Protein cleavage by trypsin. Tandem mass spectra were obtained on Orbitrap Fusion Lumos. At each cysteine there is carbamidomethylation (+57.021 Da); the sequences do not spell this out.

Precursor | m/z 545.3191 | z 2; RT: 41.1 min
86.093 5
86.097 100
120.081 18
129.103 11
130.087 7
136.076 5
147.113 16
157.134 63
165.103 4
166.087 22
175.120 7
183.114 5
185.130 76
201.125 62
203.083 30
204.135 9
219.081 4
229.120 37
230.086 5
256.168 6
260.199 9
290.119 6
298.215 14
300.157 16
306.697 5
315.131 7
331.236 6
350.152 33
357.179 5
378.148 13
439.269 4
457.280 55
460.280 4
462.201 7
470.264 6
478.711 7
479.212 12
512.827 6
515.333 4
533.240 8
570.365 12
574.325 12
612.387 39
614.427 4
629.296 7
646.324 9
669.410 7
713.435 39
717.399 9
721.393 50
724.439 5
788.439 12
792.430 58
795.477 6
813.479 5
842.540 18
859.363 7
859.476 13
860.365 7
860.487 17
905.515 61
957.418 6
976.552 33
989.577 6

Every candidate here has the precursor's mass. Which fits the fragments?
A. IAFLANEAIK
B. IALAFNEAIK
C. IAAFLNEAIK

Option B: IALAFNEAIK. Ion matches (b and y): 8 for A, 11 for B and 9 for C.

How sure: 0.99
What each peak is: imm. L/I 86.097; b2 185.130; a2 157.134; y8 905.515; y7 792.430; y6 721.393; y9 976.552; imm. F 120.081; y1 147.113; b3 298.215; y5 574.325; y1-H2O 129.103; y2 260.199; internal-AFNE 462.201; y1-NH3 130.087; internal-NEA 315.131; y3 331.236; internal-ALA 256.168; y4 460.280
Probable second peptide in the scan: DLAAM(+15.99)IPGVGK, 2+, precursor 544.29. Ions: y2 204.135; b2 229.120; b3 300.157; y5 457.280; y6 570.365; y7 717.399; y8 788.439; y9 859.476